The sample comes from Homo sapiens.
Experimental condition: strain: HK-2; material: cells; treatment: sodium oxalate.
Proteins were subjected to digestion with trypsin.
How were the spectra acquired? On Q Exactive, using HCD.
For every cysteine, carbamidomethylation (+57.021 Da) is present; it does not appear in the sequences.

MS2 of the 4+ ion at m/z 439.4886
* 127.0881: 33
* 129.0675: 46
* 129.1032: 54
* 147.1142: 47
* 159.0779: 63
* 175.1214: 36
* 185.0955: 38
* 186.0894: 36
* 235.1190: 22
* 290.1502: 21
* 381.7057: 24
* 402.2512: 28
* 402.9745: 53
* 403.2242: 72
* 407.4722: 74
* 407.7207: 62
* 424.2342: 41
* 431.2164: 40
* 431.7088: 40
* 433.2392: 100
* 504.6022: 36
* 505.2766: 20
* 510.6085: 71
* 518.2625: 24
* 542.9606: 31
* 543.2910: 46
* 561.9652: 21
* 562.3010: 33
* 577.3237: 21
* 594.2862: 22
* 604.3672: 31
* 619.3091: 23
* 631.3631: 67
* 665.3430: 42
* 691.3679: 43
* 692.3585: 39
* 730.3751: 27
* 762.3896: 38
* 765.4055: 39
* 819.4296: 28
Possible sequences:
1. AGPANRPPEPHTQVQR - 85%
Modifications: none; Chemical formula: C74H119N27O23; Calculated monoisotopic mass: 1753.8972 Da; Precursor error: +16.0 ppm; Share of listed intensity explained: 43%; Cleavages seen: 7 of 15; Observed mass: 1753.925 Da; Specificity: one end was not made by the enzyme
Peak labels: y7^2 433.24 | y14^4 407.47 | y13^3 510.61 | y5 631.36 | y14^4 13C 407.72 | y14^3 13C 543.29 | b2 129.07 | y7-H2O^2 424.23 | y13^2 765.41 | y1 175.12 | y15^3 13C 562.30 | y14^3 542.96 | y3 402.25 | y15^3 561.97